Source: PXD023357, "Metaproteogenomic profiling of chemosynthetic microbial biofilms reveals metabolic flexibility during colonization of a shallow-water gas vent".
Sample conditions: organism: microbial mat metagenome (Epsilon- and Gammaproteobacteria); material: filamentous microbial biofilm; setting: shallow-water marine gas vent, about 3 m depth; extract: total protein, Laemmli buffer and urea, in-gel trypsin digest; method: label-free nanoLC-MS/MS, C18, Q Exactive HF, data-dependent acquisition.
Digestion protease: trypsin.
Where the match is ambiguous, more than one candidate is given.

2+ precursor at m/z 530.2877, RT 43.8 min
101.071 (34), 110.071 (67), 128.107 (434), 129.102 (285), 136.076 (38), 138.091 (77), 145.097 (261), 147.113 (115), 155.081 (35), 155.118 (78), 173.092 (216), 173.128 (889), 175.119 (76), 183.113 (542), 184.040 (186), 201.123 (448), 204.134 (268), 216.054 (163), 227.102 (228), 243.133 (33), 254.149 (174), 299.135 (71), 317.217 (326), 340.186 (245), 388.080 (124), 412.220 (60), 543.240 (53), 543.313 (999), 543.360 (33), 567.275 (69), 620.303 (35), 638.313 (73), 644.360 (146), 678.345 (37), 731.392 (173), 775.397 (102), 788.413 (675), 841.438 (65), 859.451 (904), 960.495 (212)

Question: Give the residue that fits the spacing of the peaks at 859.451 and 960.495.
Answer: Peak-to-peak difference 101.044; matches threonine (T), residue mass 101.048.

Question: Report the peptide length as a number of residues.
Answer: Residues: 11.

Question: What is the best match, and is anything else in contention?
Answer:
1. VTAGSTPEIGK - confident, 99%

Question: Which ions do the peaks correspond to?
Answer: 147.113 = y1, 204.134 = y2, 317.217 = y3, 543.313 = y5, 644.360 = y6, 731.392 = y7, 788.413 = y8, 859.451 = y9, 960.495 = y10, 201.123 = b2, 129.102 = y1-H2O, 841.438 = y9-H2O, 183.113 = b2-H2O, 254.149 = b3-H2O, 173.128 = a2, 145.097 = internal-TA-CO, 155.081 = internal-TA-H2O, 173.092 = internal-TA, 227.102 = internal-PE, 243.133 = internal-EI, 340.186 = internal-PEI